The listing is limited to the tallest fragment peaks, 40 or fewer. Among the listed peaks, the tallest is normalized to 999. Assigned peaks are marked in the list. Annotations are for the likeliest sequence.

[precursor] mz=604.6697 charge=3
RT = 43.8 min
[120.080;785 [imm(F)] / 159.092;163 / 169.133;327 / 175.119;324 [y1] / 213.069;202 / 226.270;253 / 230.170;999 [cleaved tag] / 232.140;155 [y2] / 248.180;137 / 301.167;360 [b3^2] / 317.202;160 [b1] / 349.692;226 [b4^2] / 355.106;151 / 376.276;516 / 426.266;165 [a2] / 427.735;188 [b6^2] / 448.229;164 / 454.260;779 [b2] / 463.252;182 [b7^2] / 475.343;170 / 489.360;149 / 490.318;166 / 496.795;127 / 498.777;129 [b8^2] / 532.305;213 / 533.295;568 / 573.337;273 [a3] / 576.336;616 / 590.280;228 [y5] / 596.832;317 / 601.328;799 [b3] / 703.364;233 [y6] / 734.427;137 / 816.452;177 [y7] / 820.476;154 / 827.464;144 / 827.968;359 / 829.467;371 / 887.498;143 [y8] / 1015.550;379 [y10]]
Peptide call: (+229.16)-SHFPVGAALLTQEGR
Match confidence: 99%
Elemental formula: C78[13C]4H131N22[15N]O23 | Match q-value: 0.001 | Protein match: Cytidine deaminase (CDA, P32320) | Position in protein: 34-48 | Stretches of unproven order: T11-E13

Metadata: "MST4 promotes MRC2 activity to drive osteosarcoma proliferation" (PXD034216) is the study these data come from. The sample is from Homo sapiens. The sample: strain: SaOS-2; material: osteosarcoma cells; tmt mix: MST4 overexpression and empty vector control, three replicates each. Enzyme: trypsin. Instrument: Orbitrap Fusion; fragmentation: HCD.